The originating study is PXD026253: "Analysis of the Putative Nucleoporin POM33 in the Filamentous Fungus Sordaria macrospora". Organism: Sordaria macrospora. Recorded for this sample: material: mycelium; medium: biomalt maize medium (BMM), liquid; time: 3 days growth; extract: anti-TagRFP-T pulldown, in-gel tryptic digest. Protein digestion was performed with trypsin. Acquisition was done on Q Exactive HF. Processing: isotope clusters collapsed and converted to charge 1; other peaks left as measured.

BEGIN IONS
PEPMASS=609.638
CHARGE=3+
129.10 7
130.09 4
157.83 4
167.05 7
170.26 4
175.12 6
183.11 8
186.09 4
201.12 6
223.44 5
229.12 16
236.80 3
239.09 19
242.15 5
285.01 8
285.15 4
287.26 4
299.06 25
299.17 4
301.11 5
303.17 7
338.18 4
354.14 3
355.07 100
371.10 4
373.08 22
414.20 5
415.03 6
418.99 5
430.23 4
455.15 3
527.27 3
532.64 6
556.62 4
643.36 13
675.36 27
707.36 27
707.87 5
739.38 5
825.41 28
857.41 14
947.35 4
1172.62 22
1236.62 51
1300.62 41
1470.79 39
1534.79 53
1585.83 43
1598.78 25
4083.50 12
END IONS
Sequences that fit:
  LDGQIAERPQHM(+15.99)IM(+15.99)R (confidence 90%)
Modified residues: oxidation on M12 and oxidation on M14
Share of listed intensity explained: 38%
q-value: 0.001
Protein match: Ribonucleoside-diphosphate reductase (SMACR_07771, A0A8S8ZNK6)
Position in protein: 159-173
Protein's organism: Sordaria macrospora
Neutral mass: 1825.892 Da
Stretches of unproven order: G3-Q4, A6-M14
Explained peaks:
y1+	175.12
y10+	1300.62
y11++	707.36
y13+	1598.78
y14++	857.41
b2+	229.12
b4+	414.20
b5+	527.27
y10-CH4SO+	1236.62
y13-CH4SO+	1534.79
y14-CH4SO++	825.41
a2+	201.12